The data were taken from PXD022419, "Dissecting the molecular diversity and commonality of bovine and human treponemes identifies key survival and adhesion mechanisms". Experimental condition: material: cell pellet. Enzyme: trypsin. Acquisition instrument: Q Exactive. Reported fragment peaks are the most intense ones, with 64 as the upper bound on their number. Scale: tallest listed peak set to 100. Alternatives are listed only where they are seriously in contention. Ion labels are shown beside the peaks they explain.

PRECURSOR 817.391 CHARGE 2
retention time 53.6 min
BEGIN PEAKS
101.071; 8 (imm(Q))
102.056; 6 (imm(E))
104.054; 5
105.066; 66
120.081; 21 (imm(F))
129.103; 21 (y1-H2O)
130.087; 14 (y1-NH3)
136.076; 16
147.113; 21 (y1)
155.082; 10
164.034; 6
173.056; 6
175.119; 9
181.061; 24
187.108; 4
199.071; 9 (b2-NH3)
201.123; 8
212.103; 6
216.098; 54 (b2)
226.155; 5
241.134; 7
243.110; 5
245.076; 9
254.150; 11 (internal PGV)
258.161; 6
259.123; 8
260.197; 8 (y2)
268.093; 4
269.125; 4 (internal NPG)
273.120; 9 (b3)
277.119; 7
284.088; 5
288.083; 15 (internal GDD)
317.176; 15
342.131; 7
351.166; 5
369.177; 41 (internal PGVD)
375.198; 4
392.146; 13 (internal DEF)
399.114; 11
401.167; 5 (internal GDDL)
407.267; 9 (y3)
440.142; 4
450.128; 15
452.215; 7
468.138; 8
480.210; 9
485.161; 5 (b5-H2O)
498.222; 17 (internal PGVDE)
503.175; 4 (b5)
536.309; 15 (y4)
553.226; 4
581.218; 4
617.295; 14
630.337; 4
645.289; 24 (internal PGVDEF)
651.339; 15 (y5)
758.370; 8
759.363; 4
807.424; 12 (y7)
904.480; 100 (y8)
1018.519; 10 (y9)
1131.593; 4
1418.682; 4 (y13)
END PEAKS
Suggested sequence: SQGDDLNPGVDEFIK (prob. 99%)
Chemical formula: C70H108N18O27; Calculated monoisotopic mass: 1632.7631 Da; Cleavages seen: 11 of 14; Protein: DNA-directed RNA polymerase subunit beta (rpoB, A0AA87NM94); Position in protein: 892-906; Observed mass: 1632.767 Da; Residues the ladder does not order: S1-Q2, G9-V10